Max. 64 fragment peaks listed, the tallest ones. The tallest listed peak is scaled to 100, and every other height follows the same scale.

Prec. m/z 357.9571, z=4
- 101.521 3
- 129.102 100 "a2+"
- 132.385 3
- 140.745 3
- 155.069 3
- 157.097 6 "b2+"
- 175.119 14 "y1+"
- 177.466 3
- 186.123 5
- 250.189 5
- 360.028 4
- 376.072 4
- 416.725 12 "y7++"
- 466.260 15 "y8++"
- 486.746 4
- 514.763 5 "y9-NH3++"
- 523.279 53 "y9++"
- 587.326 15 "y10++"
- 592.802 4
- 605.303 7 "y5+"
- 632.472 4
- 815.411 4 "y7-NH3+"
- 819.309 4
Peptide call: GVVKNVARPFGER
Match confidence: very strong
Mods: none
Chemical formula: C63H105N21O17

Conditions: Organisms in this study: Leishmania tarentolae and Trypanosoma cruzi cruzi. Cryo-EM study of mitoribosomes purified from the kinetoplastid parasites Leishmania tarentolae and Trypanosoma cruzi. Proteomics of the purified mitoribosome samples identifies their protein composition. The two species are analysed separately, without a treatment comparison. Protease for the digest: trypsin. The spectra were recorded on Q Exactive.